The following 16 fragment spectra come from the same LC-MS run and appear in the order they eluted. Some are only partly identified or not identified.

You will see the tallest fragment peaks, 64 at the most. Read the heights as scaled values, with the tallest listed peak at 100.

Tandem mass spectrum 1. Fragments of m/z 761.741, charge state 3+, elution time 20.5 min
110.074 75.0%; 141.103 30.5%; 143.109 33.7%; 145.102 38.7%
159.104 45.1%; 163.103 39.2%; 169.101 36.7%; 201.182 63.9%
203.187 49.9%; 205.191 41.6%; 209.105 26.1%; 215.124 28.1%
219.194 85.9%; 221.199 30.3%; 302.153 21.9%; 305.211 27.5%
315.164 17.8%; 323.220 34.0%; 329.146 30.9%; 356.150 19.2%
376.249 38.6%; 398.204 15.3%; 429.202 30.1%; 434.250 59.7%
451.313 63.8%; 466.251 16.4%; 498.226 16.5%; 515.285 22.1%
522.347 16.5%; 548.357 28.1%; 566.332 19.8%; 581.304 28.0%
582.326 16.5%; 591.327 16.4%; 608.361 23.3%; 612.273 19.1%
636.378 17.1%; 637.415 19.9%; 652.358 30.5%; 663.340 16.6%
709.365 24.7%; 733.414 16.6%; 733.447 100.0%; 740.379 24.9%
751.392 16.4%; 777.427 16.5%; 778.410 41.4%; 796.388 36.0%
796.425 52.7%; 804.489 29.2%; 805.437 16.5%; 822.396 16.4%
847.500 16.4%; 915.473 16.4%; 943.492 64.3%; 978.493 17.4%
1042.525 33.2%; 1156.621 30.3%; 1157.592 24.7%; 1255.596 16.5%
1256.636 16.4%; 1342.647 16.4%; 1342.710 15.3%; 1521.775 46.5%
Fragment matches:
y1+	451.313
y2+	522.347
y4+	733.447
y5+	804.489
b1+	434.250
b3+	652.358
b5+	796.425
b6+	943.492
b10+	1342.710
b11++	740.379
b5-H2O+	778.410
imm H	110.074
cleaved tag	305.211
ID: [iTRAQ8plex]-EFAGSFVNVSHAPNAK[iTRAQ8plex] (near certain)
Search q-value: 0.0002 | Stretches of unproven order: F2-A3, G4-S5, V7-S10, P13-N14

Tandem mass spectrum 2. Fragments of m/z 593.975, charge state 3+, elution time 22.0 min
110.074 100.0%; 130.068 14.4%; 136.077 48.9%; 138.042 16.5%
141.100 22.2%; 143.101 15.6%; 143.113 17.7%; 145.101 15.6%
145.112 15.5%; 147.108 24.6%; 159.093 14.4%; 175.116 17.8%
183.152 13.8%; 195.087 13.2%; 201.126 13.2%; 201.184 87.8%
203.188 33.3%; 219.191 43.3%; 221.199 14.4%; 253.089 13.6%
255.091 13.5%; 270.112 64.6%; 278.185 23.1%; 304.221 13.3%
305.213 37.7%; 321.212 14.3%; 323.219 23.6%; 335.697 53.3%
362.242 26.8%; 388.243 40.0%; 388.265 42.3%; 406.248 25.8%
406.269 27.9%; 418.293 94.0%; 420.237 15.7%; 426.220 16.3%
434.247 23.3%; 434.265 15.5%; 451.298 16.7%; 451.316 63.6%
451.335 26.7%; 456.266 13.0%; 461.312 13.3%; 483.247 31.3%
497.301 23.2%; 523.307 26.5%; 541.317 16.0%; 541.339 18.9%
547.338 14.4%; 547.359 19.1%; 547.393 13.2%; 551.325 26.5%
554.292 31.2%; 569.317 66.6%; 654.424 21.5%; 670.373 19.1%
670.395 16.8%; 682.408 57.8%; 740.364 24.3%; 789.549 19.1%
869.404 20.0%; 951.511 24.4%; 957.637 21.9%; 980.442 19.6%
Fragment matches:
y1+	175.116
y3+	426.220
y4+	483.247
y6+	740.364
y7+	869.404
b1+	418.293
b2++	278.185
b3+	670.373
b3++	335.697
b5++	456.266
y8-NH3+	980.442
imm H	110.074
imm W	159.093
cleaved tag	305.213
ID: [iTRAQ8plex]-LHDLQEWAGHNR (near certain)
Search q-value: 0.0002 | Stretches of unproven order: L4-Q5, W7-A8, H10-N11

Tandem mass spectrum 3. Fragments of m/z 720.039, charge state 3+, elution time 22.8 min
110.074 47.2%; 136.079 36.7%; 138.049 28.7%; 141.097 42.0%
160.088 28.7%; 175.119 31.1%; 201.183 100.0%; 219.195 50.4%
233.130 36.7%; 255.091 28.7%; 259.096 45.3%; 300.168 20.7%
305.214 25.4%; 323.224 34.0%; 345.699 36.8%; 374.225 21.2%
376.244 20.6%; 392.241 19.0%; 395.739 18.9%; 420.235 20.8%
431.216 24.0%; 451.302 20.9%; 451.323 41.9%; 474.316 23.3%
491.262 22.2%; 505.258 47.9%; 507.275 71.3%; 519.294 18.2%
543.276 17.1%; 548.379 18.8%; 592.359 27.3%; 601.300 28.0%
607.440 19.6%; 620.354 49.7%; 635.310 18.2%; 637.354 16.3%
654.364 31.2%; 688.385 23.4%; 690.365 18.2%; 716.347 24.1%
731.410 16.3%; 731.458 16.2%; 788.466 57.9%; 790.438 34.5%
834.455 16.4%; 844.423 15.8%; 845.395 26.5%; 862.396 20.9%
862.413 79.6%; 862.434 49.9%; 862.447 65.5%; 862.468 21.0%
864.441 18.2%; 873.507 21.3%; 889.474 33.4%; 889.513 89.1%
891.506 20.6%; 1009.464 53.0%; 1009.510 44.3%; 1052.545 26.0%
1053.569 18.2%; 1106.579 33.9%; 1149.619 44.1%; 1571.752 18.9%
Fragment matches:
y1+	175.119
y8+	788.466
y9+	889.513
y11+	1149.619
b3++	345.699
b5+	862.434
b6+	1009.510
b6++	505.258
b8++	635.310
b12+	1571.752
b5-H2O+	844.423
b5-NH3+	845.395
cleaved tag	305.214
ID: [iTRAQ8plex]-RNDGDFPYTGGSILVSR (very likely)
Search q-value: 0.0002 | Stretches of unproven order: R1-D3, G4-D5, P7-Y8, G10-S12, I13-S16

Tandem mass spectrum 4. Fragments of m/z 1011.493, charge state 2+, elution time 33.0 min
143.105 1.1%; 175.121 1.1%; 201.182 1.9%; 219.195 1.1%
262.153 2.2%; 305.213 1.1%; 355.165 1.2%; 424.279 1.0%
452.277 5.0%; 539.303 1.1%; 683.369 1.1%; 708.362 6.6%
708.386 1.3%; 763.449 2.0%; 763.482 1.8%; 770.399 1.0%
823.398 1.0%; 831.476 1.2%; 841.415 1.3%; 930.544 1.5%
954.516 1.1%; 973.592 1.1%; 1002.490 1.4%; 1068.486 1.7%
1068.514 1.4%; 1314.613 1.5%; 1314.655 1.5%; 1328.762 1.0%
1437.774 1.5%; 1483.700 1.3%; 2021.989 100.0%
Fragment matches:
y1+	175.121
y2+	262.153
y6+	708.362
y7+	823.398
y10+	1068.486
y15+	1483.700
b1+	452.277
b2+	539.303
b4+	683.369
b5+	770.399
b7+	954.516
b11+	1314.655
a1+	424.279
precursor-H2O++	1002.490
cleaved tag	305.213
ID: [iTRAQ8plex]-FSGSSAISSADLFGESR (near certain)
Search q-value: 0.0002 | Stretches of unproven order: G3-S4, A6-I7, S8-A10, L12-E15

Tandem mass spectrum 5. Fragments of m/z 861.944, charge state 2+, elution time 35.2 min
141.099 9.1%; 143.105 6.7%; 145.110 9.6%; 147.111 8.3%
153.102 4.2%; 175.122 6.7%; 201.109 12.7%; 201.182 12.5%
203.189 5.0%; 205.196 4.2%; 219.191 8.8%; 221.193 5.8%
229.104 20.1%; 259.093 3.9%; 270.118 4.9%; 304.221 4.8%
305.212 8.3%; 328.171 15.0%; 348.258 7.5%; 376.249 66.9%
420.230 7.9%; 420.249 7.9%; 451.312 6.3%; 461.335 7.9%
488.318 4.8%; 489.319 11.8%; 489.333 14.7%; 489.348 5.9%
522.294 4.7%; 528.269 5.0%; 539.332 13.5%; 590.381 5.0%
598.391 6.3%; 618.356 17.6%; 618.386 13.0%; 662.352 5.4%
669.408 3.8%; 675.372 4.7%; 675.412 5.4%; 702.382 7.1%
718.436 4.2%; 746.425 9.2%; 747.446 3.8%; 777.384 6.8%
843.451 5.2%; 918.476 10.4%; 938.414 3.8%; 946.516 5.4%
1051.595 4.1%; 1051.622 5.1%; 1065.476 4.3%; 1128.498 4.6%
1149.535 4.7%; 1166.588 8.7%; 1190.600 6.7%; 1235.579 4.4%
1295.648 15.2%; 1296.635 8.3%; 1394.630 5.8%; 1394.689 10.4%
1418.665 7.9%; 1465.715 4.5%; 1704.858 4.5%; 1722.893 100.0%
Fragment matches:
y1+	175.122
y4+	488.318
y8+	946.516
y10+	1190.600
b4+	777.384
b8+	1235.579
precursor+	1722.893
cleaved tag	305.212
ID: [iTRAQ8plex]-DIEDVTEEIVTR (very likely)
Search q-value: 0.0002 | Stretches of unproven order: D1-I2, E3-D4, V5-E8, I9-T11

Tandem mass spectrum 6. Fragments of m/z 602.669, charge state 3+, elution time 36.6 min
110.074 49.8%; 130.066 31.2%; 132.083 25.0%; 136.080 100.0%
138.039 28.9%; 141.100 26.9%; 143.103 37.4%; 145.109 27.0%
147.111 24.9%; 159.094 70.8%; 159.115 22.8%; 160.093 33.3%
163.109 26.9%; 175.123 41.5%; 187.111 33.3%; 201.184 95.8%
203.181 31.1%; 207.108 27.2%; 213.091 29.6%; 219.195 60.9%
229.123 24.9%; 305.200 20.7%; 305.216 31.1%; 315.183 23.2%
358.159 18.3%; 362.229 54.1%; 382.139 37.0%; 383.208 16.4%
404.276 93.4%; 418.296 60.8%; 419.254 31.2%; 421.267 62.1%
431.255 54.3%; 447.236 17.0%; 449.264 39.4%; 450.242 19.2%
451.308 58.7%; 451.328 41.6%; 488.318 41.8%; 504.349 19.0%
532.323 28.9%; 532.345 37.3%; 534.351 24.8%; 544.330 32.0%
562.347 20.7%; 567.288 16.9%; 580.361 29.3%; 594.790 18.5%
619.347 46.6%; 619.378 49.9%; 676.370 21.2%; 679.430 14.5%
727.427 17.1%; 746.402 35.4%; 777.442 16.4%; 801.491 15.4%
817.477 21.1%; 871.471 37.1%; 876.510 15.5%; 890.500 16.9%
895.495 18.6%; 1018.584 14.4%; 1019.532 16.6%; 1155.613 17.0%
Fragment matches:
y2+	580.361
y3+	679.430
b1+	419.254
b2+	532.345
y2-H2O+	562.347
y4-NH3+	777.442
y5-NH3+	876.510
b5-H2O+	895.495
a2+	504.349
ID: [iTRAQ8plex]-NLFFSVDVEK[iTRAQ8plex] (very likely)
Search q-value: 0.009 | Stretches of unproven order: F3-D7, E9-K10

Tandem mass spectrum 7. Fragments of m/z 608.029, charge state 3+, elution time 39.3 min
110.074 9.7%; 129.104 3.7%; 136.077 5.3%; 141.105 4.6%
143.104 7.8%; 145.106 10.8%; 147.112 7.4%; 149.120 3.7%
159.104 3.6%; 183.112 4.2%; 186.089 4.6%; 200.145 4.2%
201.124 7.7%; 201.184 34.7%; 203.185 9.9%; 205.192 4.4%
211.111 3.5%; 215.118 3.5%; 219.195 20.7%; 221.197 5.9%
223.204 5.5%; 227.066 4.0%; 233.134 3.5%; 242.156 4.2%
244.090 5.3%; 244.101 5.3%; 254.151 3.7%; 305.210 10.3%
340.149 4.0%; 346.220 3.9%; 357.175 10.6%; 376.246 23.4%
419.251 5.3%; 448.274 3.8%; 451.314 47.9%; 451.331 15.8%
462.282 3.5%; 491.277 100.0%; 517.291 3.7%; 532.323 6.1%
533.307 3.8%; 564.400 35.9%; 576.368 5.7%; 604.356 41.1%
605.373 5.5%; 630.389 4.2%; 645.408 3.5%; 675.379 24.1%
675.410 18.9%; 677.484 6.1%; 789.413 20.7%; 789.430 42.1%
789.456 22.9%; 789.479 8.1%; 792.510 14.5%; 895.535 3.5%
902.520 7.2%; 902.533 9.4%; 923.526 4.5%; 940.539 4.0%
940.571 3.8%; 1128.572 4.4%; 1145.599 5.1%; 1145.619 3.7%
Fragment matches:
y1+	451.314
y2+	564.400
y3+	677.484
y4+	792.510
b1+	376.246
b2+	491.277
b3+	604.356
b4+	675.410
b5+	789.430
b6+	902.520
b8+	1145.619
b8-NH3+	1128.572
a3+	576.368
internal QD	244.090
internal LQD	357.175
cleaved tag	305.210
ID: [iTRAQ8plex]-ADIANLQDLLK[iTRAQ8plex] (near certain)
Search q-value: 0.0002 | Stretches of unproven order: none

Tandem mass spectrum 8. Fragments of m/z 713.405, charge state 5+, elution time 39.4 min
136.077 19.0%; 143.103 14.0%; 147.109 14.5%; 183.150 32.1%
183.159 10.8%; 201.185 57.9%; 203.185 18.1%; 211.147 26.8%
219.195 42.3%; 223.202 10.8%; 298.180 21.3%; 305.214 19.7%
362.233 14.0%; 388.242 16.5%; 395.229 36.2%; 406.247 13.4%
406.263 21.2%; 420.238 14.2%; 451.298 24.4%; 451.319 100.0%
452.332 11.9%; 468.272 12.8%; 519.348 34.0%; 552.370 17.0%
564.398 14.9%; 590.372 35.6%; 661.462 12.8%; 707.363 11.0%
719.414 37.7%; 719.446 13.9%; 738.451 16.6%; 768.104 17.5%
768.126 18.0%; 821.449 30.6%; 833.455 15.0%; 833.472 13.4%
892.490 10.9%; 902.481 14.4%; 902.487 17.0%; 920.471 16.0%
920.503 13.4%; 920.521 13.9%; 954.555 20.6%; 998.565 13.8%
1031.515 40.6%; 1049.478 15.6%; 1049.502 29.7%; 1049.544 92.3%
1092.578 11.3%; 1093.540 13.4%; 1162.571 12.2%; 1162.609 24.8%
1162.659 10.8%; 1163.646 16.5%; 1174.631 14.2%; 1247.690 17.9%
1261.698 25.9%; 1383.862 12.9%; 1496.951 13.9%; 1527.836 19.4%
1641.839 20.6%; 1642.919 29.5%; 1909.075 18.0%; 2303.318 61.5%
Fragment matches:
y1+	451.319
y2+	564.398
y3+	661.462
y9+	1383.862
y10+	1496.951
y14++	954.555
y18+++	768.126
b1+	406.263
b2+	519.348
b3+	590.372
b4+	719.414
b5+	833.472
b6+	920.503
b7+	1049.544
b8+	1162.609
b9+	1261.698
b6-H2O+	902.487
b7-H2O+	1031.515
internal PPLS	395.229
cleaved tag	305.214
ID: [iTRAQ8plex]-TLAENSELVPPLSPGQEIIRPIENPIK[iTRAQ8plex] (near certain)
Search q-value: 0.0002 | Stretches of unproven order: P10-S13, P14-E17, I19-N24

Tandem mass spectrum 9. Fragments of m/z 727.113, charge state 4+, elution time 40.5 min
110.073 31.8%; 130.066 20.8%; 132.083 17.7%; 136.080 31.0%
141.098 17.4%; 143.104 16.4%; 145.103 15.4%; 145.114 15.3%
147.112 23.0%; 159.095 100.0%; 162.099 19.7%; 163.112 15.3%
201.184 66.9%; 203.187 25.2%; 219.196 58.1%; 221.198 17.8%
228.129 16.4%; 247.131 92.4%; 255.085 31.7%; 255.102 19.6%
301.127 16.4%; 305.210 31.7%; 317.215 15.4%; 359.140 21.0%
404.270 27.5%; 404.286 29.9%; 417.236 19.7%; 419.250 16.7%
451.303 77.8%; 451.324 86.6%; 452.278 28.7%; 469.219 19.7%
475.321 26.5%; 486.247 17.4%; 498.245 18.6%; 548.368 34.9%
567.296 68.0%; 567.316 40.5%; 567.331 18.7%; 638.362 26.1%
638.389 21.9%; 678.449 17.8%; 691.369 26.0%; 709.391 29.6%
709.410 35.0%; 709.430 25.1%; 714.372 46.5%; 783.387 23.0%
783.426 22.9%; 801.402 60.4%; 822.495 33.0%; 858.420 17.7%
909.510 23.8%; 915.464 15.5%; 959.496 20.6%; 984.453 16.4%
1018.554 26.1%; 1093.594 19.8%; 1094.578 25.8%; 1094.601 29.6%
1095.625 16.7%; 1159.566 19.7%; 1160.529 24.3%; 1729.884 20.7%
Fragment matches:
y1+	451.324
y3+	678.449
b1+	452.278
b2+	567.316
b3+	714.372
b4+	801.402
y12-NH3+	1729.884
b4-H2O+	783.387
b14-H2O++	984.453
imm H	110.073
cleaved tag	305.210
ID: [iTRAQ8plex]-FDFSWGDPAYHQETLENLK[iTRAQ8plex] (very likely)
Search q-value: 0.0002 | Stretches of unproven order: W5-E16, N17-L18

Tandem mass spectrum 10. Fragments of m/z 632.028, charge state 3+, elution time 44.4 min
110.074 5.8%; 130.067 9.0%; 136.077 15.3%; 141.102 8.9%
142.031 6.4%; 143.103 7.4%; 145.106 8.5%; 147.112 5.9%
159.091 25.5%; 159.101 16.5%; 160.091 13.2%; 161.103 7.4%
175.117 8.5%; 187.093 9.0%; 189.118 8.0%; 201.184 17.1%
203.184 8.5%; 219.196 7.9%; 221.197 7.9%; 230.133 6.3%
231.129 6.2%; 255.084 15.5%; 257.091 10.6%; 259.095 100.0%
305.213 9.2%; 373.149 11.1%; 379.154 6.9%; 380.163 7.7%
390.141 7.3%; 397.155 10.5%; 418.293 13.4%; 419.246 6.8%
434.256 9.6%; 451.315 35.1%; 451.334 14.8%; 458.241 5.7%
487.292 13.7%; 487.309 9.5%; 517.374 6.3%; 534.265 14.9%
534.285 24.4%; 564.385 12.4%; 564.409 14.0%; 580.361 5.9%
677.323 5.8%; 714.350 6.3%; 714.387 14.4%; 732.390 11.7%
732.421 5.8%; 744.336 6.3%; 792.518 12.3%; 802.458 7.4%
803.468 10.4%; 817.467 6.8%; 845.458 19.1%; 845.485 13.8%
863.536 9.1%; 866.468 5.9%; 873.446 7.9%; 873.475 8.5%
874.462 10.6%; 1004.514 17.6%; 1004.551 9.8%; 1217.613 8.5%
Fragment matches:
y1+	451.315
y2+	564.409
y4+	792.518
y5+	863.536
b3+	534.285
b5+	732.390
b6+	845.458
b9+	1217.613
imm W	159.091
cleaved tag	305.213
ID: [iTRAQ8plex]-GGDPTLWADLLK[iTRAQ8plex] (near certain)
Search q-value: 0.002 | Stretches of unproven order: G1-D3, P4-T5

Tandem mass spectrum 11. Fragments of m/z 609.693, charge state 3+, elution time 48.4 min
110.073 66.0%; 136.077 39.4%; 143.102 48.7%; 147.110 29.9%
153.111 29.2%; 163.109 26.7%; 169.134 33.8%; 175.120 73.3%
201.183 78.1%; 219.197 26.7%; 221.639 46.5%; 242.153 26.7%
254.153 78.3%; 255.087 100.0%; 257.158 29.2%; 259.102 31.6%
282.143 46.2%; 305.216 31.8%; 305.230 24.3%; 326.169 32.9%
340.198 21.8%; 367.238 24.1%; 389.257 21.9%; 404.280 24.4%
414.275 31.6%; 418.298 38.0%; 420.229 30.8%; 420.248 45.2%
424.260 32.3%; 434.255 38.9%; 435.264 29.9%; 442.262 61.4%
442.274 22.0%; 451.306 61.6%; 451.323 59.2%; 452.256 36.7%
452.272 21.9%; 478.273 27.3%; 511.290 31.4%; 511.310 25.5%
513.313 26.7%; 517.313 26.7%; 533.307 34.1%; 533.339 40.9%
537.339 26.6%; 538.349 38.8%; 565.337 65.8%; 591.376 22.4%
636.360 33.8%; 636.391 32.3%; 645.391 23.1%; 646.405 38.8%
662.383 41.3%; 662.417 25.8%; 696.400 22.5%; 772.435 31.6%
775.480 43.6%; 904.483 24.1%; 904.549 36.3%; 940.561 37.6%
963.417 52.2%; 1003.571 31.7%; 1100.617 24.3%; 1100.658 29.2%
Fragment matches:
y1+	175.120
y4+	478.273
y7+	775.480
y10+	1100.658
b1+	442.274
b1++	221.639
b2+	513.313
b2++	257.158
a1+	414.275
imm H	110.073
cleaved tag	305.216
ID: [iTRAQ8plex]-HALTPVELALGFVR (very likely)
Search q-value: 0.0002 | Stretches of unproven order: L3-T4, P5-E7, L8-L10, G11-V13

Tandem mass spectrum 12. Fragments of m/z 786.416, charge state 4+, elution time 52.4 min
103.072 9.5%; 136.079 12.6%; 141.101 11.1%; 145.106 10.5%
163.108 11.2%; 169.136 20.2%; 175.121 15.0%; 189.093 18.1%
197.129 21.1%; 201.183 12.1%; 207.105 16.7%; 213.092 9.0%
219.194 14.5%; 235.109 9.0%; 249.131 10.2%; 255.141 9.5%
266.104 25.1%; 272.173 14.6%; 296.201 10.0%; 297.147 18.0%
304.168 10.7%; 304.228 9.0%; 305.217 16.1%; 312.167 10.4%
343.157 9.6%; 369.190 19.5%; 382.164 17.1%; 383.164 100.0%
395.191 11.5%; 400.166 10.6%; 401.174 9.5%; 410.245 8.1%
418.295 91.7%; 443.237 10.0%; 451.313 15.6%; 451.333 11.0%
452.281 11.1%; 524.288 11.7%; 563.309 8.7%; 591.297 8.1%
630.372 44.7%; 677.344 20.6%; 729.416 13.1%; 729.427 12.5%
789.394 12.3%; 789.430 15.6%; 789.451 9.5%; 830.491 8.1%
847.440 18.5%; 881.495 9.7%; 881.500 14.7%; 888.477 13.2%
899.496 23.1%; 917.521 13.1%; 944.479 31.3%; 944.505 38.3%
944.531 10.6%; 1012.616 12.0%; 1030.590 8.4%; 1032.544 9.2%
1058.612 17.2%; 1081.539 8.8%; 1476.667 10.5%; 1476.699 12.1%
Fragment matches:
y1+	175.121
y2+	272.173
y4+	443.237
y6+	677.344
y8+	847.440
y9+	944.505
y15+	1476.699
b1+	418.295
b3+	630.372
b5+	830.491
b6+	917.521
b7+	1030.590
y2-NH3+	255.141
y3-NH3+	369.190
b7-H2O+	1012.616
ID: [iTRAQ8plex]-LPDVTSLIPVVNNPSSSSSPGLSFGNPR (very likely)
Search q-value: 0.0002 | Stretches of unproven order: P2-D3, V4-T5, I8-N13, P14-S19, G21-L22, S23-F24, G25-N26

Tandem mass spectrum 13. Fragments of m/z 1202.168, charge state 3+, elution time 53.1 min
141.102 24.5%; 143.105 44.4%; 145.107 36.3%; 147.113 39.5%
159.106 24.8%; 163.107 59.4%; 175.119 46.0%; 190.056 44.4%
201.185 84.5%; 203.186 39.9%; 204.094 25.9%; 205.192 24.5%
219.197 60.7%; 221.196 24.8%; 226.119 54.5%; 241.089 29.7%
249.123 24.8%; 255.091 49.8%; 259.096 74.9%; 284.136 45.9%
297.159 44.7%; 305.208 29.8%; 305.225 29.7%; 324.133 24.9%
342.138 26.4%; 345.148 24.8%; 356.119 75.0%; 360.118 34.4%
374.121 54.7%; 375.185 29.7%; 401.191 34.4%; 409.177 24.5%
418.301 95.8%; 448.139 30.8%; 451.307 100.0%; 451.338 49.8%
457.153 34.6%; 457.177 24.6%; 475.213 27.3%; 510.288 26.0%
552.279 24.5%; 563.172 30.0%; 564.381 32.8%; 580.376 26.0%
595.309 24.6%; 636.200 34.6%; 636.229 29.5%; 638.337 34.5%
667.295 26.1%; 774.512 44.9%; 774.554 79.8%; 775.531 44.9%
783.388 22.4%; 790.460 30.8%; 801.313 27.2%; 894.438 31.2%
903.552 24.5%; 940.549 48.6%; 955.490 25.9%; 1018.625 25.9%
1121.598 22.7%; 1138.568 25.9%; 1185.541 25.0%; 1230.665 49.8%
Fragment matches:
y4+	774.554
y6+	1018.625
y8+	1230.665
b1+	190.056
b3+	448.139
b4+	563.172
ID: [Acetyl]-M[Oxidation]EEDFDMPQAEEMNEDFDLPDEDPILK[iTRAQ8plex] (toss-up)

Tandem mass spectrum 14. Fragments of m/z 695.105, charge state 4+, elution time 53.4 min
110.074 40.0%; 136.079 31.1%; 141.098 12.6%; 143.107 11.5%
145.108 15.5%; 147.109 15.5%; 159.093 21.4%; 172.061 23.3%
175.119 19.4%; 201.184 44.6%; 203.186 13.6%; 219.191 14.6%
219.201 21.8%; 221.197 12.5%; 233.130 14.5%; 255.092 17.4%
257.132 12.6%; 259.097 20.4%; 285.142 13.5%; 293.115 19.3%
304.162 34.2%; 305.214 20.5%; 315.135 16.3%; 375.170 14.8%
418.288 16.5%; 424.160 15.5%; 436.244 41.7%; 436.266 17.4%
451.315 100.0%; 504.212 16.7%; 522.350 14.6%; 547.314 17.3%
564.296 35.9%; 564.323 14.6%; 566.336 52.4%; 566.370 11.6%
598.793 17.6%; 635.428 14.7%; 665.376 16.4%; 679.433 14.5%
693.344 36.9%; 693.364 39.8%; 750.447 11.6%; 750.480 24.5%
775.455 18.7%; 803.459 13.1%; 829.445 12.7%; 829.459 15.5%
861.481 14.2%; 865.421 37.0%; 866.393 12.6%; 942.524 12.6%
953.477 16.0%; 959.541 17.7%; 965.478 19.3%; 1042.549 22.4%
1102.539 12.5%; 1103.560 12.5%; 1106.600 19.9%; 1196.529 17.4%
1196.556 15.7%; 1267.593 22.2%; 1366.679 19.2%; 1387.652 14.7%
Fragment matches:
y1+	451.315
y2+	566.336
y3+	679.433
y4+	750.480
b2+	564.323
b3+	693.364
b5+	953.477
b7+	1196.556
b8+	1267.593
b9+	1366.679
a3+	665.376
internal PYN	375.170
internal EPYN	504.212
imm Y	136.079
cleaved tag	305.214
ID: [iTRAQ8plex]-MQEPYNEAVQQLYEALDK[iTRAQ8plex] (near certain)
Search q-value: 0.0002 | Stretches of unproven order: M1-Q2, P4-Y5, N6-E7, Q10-E14

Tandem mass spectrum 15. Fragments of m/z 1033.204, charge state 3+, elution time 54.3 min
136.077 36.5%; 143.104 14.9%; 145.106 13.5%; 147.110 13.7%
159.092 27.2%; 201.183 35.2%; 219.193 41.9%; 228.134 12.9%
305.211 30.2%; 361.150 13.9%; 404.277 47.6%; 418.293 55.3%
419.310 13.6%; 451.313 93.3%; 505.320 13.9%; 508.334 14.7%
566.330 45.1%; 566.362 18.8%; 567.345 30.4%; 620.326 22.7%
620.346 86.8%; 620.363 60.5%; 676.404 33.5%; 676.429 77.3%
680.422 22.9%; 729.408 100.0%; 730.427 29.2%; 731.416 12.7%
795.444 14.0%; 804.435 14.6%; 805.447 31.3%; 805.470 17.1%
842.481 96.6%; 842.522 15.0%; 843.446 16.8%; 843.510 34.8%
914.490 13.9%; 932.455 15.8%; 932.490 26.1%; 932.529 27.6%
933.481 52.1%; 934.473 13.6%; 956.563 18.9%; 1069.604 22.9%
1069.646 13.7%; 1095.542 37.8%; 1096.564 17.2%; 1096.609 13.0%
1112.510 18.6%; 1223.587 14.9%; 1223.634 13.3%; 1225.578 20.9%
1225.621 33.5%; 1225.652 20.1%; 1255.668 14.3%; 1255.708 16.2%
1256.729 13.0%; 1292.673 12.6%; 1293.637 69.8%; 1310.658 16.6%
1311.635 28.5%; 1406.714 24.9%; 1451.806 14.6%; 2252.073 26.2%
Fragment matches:
y1+	451.313
y2+	508.334
y4+	676.429
y5+	805.470
y9+	1292.673
b1+	404.277
b2+	567.345
b3+	680.422
imm Y	136.077
cleaved tag	305.211
ID: [iTRAQ8plex]-VYLNSDDLLLNLQEMNLEPAGK[iTRAQ8plex] (very likely)
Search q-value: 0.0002 | Stretches of unproven order: N4-Q13, E14-L17, P19-A20

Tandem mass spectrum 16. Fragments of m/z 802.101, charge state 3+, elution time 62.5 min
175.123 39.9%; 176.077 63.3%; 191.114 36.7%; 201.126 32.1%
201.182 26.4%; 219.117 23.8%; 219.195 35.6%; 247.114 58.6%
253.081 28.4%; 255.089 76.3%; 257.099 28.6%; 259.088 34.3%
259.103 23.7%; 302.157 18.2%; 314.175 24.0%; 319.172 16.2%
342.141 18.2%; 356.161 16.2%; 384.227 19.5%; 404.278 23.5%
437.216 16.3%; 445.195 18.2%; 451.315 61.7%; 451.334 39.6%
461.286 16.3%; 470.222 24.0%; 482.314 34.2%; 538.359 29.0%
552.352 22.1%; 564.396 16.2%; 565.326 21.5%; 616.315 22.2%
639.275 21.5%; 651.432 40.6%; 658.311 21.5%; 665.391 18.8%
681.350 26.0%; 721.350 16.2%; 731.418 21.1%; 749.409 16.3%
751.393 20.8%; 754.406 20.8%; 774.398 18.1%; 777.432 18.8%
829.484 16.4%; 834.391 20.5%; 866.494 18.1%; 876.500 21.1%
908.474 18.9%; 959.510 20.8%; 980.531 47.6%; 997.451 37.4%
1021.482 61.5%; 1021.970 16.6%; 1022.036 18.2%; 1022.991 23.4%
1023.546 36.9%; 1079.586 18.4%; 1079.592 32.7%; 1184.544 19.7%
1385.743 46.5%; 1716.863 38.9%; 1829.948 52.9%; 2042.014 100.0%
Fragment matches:
y1+	451.315
y2+	538.359
y3+	651.432
b1+	404.278
b5+	866.494
b6+	980.531
b7+	1079.592
ID: [iTRAQ8plex]-VYDALNVLMAMDIISK[iTRAQ8plex] (very likely)
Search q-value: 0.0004 | Stretches of unproven order: Y2-L5, L8-I13

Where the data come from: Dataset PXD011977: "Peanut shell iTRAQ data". In terms of species, the sample is from Arachis hypogaea. Sample conditions: run type: fraction series; material: shell; extract: high-pH reversed-phase peptide fraction; itraq channels: mixed treatment conditions. For digestion, trypsin was used. Measurements were performed with TripleTOF 5600 as the instrument.